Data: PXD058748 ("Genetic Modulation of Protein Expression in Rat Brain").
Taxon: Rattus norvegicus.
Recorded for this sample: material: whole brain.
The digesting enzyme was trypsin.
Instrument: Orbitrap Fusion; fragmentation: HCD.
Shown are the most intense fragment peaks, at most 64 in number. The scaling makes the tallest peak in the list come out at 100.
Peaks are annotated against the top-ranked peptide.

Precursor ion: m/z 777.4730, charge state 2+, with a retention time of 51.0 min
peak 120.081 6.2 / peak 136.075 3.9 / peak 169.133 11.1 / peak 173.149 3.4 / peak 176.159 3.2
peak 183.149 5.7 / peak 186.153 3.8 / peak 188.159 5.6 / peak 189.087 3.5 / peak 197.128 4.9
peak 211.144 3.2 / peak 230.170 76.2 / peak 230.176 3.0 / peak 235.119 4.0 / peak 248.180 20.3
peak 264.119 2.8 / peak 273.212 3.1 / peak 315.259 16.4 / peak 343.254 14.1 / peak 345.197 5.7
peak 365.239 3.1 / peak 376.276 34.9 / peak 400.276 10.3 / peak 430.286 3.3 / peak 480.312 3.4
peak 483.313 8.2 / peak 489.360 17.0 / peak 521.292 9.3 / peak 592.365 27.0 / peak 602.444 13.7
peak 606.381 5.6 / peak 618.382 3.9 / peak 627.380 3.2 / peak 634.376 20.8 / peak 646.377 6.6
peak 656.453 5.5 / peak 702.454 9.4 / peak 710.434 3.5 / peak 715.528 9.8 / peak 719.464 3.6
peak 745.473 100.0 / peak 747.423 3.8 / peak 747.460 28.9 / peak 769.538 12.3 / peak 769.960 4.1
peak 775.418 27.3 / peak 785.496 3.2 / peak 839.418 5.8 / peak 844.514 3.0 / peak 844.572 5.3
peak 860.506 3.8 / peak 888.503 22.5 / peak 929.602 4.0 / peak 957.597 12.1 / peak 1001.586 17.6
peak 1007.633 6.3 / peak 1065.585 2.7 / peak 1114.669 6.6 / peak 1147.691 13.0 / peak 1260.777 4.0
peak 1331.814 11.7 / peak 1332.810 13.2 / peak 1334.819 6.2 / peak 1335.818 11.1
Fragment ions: 376.276 y1 | 489.360 y2 | 602.444 y3 | 715.528 y4 | 844.572 y5 | 1007.633 y6 | 343.254 b1 | 400.276 b2 | 839.418 b5 | 1065.585 b7 | 1147.691 y8-CH4SO | 483.313 b3-CH4SO | 646.377 b4-CH4SO | 775.418 b5-CH4SO | 888.503 b6-CH4SO | 1001.586 b7-CH4SO | 1114.669 b8-CH4SO | 315.259 a1 | 745.473 precursor-CH4SO^2 | 136.075 imm(Y) | 230.170 whole tag
Peptide candidates:
  (tmt)-LGM(ox)YELLLK(tmt) - 0.99
PTMs: a TMT 6/10/11-plex tag on the N-terminus, oxidation on M3 and a TMT 6/10/11-plex tag on K9
Molecular formula: C67[13C]8H126N12[15N]2O18S
Mass error: +0.7 ppm
Bond coverage: 8 of 8
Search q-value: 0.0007
From protein: Inter alpha-trypsin inhibitor, heavy chain 4 (Itih4, F7EYF5)
Measured neutral mass: 1552.931 Da
Residues the ladder does not order: none
Another precursor seems to contribute: (tmt)-FGSLLPIHPVTSG, charge 2, m/z 777.45; its peaks: 264.119 y3 | 521.292 b3 | 634.376 b4 | 747.460 b5 | 844.514 b6 | 957.597 b7